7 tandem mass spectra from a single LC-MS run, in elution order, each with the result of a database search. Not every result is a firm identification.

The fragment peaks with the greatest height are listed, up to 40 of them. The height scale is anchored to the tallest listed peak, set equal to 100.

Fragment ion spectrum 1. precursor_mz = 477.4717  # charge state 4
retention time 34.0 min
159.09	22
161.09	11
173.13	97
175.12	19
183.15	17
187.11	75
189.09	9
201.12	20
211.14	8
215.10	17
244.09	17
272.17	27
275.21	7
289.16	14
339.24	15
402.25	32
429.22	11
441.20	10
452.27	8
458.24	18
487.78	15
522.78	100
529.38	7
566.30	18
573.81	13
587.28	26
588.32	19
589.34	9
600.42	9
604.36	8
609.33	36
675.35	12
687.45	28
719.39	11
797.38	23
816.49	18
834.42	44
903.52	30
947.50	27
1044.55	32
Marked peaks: y1 +R 175.12, y2 +N 289.16, y3 +L 402.25, immonium W 159.09
Candidate sequences:
* DGEGPVHHGVC(cam)SSWLNR	90%
Elemental formula: C80H119N27O26S
Precursor mass error: +1.9 ppm
Share of listed intensity explained: 9%
Precursor neutral mass: 1905.858 Da
Residues whose order the peaks leave open: D1-W14

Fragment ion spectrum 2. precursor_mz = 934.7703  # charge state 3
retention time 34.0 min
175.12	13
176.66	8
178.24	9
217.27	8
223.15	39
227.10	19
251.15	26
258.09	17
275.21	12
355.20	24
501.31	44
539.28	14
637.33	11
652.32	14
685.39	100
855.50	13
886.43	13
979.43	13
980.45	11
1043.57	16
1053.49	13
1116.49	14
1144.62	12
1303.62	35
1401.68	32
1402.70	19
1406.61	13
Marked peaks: y2 +KK 275.21, y4 +PE 501.31, y6 +PS 685.39, y8 +AV 855.50, y10 +ST 1043.57, y11 +T 1144.62, y13 +PC(cam) 1401.68, b2 +HI 251.15, b5 +KEE 637.33, b11-H3PO4 1303.62, b11-H3PO4^2+ 652.32, a2 223.15, int. EP 227.10, int. PC(cam) 258.09, int. PEK 355.20, int. PSPEK 539.28
Candidate sequences:
* HIKEEPLS(ph)EEEPC(cam)TSTAVPSPEKK	90%
Elemental formula: C116H189N30O46PS
Precursor mass error: +2.1 ppm
Share of listed intensity explained: 76%
Precursor neutral mass: 2801.289 Da
Residues whose order the peaks leave open: H1-I2, K3-E5, P6-E11, P12-C13, S15-T16, A17-V18, P19-S20, P21-E22

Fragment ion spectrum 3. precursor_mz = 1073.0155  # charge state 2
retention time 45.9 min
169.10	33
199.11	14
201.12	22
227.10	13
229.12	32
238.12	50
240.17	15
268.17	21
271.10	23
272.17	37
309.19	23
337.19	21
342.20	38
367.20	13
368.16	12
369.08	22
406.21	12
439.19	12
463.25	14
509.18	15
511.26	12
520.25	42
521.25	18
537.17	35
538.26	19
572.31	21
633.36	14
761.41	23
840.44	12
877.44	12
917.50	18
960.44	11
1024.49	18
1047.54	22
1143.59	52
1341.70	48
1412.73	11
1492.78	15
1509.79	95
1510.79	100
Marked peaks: y4 463.25, y6 +AV 633.36, y7 +Q 761.41, y9 +GV 917.50, y11 +PE 1143.59, y11^2+ 572.31, y13 +PT 1341.70, y14 +A 1412.73, y15 +P 1509.79, b3 +NSS(ph) 369.08, b5 +PA 537.17, b3-H3PO4 271.10, b4-H3PO4 368.16, b5-H3PO4 439.19, b6-H3PO4 538.26, a5 509.18, int. PA 169.10, int. PT 199.11, int. PE 227.10, int. PAV 268.17, int. PAPT 367.20, y15 M+1 1510.79
Candidate sequences:
* NSS(ph)PAVPAPTPEGVQAVNTTK	80%
* NS(ph)SPAVPAPTPEGVQAVNTTK	20%
Precursor neutral mass: 2144.016 Da

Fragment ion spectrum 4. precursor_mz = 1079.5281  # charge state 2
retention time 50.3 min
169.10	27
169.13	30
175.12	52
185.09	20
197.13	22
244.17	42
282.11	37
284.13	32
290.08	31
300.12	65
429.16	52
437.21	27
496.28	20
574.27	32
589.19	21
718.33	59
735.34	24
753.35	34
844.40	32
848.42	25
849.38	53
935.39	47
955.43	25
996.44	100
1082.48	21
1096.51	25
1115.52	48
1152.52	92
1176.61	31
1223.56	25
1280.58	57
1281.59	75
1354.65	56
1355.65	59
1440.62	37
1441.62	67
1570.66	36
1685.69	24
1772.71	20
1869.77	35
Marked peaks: y10 1082.48, b7 753.35, b7-H2O 735.34, b8-H2O 848.42
Candidate sequences:
* ALEQSHSLPLPTPSSTS(ph)PTK	20%
* ALEQSHSLPLPTPSSTSPT(ph)K	15%
* RFGGS(ph)TRLFILQGPEEDR	15%
* ALEQSHSLPLPTPSS(ph)TSPTK	5%
Precursor neutral mass: 2157.042 Da
Apparently also in the isolation window: EC(cam)PSDEC(cam)GAGVFMGSHFDR [z=2] - y1 175.12, b2 290.08, y3 437.21, y4 574.27, b5 589.19, y6 718.33, y8 996.44, y10 1152.52, y11 1223.56, y12 1280.58, y13 1440.62

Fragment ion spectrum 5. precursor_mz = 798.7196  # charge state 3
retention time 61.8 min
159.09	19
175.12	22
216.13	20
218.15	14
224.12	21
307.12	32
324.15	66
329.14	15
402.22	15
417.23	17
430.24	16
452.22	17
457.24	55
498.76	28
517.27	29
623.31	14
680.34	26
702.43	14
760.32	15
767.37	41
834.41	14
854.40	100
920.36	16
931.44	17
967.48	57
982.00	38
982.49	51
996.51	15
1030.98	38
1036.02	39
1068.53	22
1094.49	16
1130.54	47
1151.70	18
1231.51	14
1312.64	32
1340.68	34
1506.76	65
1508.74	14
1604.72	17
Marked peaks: y1 +R 175.12, y4 +SPA 430.24, y5 +S 517.27, y6 +Y 680.34, y7 +S 767.37, y8 +S 854.40, y9 +I 967.48, y10 +Y 1130.54, y12 +PI 1340.68, y14 +PS(ph) 1604.72, y19^2+ 1030.98, y14-H3PO4 1506.76, y19-H3PO4^2+ 982.00, int. SK 216.13, int. PGSS 329.14, int. PGSSK 457.24
Candidate sequences:
* GLYPGSSKPS(ph)PIYISSYSSPAR	90%
Elemental formula: C105H161N26O36P
Precursor mass error: +2.7 ppm
Share of listed intensity explained: 53%
Precursor neutral mass: 2393.137 Da
Residues whose order the peaks leave open: G1-Y3, P4-K8, P9-S10, P11-I12, S19-A21

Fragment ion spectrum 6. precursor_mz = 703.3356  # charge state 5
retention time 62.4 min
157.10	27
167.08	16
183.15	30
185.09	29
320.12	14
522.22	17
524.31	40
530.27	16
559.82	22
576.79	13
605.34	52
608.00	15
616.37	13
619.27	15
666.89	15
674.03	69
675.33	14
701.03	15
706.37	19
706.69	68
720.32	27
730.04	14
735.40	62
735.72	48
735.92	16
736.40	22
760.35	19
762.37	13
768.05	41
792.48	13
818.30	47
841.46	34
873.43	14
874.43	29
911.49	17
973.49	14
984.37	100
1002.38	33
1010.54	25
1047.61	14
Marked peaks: y7 792.48, y10 +PAS 1047.61, y10^2+ 524.31, y11^2+ +A 559.82, y12^2+ +L 616.37, y13^2+ +T 666.89, y20^3+ 706.37, b7 818.30, b9 +PS 1002.38, b7-H3PO4 720.32, b9-H2O 984.37
Candidate sequences:
* T(ph)PSPPEEPSPLPSPTAS(ph)PNHTLAPASPAPVRPR	20%
* TPS(ph)PPEEPSPLPSPTAS(ph)PNHTLAPASPAPVRPR	15%
* T(ph)PSPPEEPSPLPS(ph)PTASPNHTLAPASPAPVRPR	15%
* TPS(ph)PPEEPSPLPS(ph)PTASPNHTLAPASPAPVRPR	15%
Precursor neutral mass: 3511.642 Da

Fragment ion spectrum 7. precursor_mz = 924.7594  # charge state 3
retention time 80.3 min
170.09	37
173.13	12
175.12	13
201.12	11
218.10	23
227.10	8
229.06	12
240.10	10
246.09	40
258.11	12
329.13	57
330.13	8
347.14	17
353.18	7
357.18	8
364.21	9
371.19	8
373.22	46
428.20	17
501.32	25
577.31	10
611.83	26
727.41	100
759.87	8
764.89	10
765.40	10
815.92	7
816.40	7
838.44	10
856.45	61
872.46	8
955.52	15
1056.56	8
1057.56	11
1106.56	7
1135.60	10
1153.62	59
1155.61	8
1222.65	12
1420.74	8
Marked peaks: y1 +R 175.12, y3 +PT 373.22, y4 +K 501.32, y6 +PE 727.41, y6^2+ 364.21, y7 +E 856.45, y8 +V 955.52, y10 +PT 1153.62, y10^2+ 577.31, y13^2+ +PTS(ph) 759.87, b2 +NM 246.09, b3 +T 347.14, y7-H2O 838.44, y11-H3PO4 1222.65, y11-H3PO4^2+ 611.83, y13-H3PO4 1420.74, b2-NH3 229.06, b3-H2O 329.13, b4-H2O 428.20, a2 218.10, int. TV-CO 173.13, int. TV 201.12, int. EP 227.10, int. EQ-H2O 240.10, int. EQ 258.11, int. EQL-H2O 353.18, int. VEQ 357.18, int. EQL 371.19
Candidate sequences:
* NMTVEQLLTGS(ph)PTS(ph)PTVEPEKPTR	85%
* NMTVEQLLT(ph)GSPTS(ph)PTVEPEKPTR	10%
Elemental formula: C111H188N30O46P2S
Precursor mass error: +2.7 ppm
Share of listed intensity explained: 83%
Precursor neutral mass: 2771.256 Da
Residues whose order the peaks leave open: N1-M2, V4-S11, P12-S14, P15-T16, P19-E20, P22-T23

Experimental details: Derived from Mus musculus. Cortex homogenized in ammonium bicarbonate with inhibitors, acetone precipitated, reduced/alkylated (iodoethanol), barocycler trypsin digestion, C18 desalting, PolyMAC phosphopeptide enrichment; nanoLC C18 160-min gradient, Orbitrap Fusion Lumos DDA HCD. Conditions of this sample: strain: C57; material: sensorimotor cortex homogenate; treatment: alpha-synuclein preformed fibrils; time: 3 months post-injection; extract: phosphopeptide enrichment (PolyMAC). The protease here was trypsin. Fragmentation was carried out by HCD, with Orbitrap Fusion Lumos as the instrument.